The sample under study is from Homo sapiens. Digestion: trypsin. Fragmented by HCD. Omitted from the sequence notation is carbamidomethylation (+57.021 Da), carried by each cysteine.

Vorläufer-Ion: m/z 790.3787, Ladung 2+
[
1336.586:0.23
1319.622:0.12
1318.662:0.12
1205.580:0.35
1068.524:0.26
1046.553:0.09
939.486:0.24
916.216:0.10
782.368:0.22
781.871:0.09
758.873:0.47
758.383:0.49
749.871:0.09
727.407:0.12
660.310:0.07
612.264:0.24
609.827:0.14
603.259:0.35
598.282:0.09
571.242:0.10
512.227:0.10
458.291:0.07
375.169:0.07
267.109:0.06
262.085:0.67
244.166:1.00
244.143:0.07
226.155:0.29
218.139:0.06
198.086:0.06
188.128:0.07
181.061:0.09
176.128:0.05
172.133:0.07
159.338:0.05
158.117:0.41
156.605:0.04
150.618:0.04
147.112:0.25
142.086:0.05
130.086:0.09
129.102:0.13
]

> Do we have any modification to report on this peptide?
Yes. What should be reported: oxidation on M2.

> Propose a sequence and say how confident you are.
NM[+15.9949]IHETNEHTLPK
Match confidence: 99%

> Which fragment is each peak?
| m/z | ion |
|---|---|
| 129.102 | y1-H2O+ |
| 130.086 | y1-NH3+ |
| 147.112 | y1+ |
| 198.086 | b2-CH4SO+ |
| 226.155 | y2-H2O+ |
| 244.166 | y2+ |
| 262.085 | b2+ |
| 267.109 | internal HE |
| 375.169 | b3+ |
| 458.291 | y4+ |
| 512.227 | b4+ |
| 603.259 | b10-H2O++ |
| 612.264 | b10++ |
| 758.383 | prec-CH4SO++ |
| 781.871 | prec-NH3++ |
| 939.486 | y8+ |
| 1068.524 | y9+ |
| 1205.580 | y10+ |
| 1318.662 | y11+ |
| 1336.586 | b11+ |

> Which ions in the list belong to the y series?
y1, y2, y4, y8, y9, y10 and y11.